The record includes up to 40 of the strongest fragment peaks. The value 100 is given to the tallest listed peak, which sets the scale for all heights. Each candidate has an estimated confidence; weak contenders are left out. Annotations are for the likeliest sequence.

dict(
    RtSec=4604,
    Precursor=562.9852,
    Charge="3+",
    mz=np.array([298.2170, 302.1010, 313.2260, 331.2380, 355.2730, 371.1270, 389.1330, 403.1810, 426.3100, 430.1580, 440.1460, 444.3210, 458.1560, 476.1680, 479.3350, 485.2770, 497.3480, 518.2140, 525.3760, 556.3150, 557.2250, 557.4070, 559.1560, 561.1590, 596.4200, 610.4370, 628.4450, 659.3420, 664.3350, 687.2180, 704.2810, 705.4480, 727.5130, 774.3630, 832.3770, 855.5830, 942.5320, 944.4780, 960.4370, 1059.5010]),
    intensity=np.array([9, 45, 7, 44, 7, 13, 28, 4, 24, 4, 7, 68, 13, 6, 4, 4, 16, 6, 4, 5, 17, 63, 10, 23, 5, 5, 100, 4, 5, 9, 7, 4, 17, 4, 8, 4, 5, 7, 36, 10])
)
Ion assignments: 331.2380 [y3+ +KAL], 444.3210 [y4+ +L], 557.4070 [y5+ +L], 628.4450 [y6+ +A], 727.5130 [y7+ +V], 855.5830 [y8+ +Q], 302.1010 [b3+ +DAD], 389.1330 [b4+ +S], 476.1680 [b5+ +S], 704.2810 [b7+ +VE], 832.3770 [b8+ +K], 960.4370 [b9+ +Q], 1059.5010 [b10+ +V], 313.2260 [y3-H2O+], 426.3100 [y4-H2O+], 371.1270 [b4-H2O+], 458.1560 [b5-H2O+], 557.2250 [b6-H2O+], 298.2170 [ALL internal], 355.2730 [LLK internal], 485.2770 [VEKQ internal]
Potential peptides:
#1 DADSSVEKQVALLKAL - near certain
Elemental formula: C73H127N19O26
Precursor error: +8.2 ppm
Share of listed intensity explained: 80%
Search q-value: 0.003
Species: Camelus dromedarius
Measured neutral mass: 1685.934 Da
Order not fixed by the main ion series: D1-D3, V6-E7, K14-L16

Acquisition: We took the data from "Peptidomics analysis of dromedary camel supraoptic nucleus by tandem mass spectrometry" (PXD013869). Origin (species): Camelus dromedarius. Conditions of this sample: run type: fraction series; material: supraoptic nucleus; setting: winter; extract: aqueous 2,5-dihydroxybenzoic acid extract, C18 HPLC fraction. Digestion enzyme: none used. Instrument used: impact HD.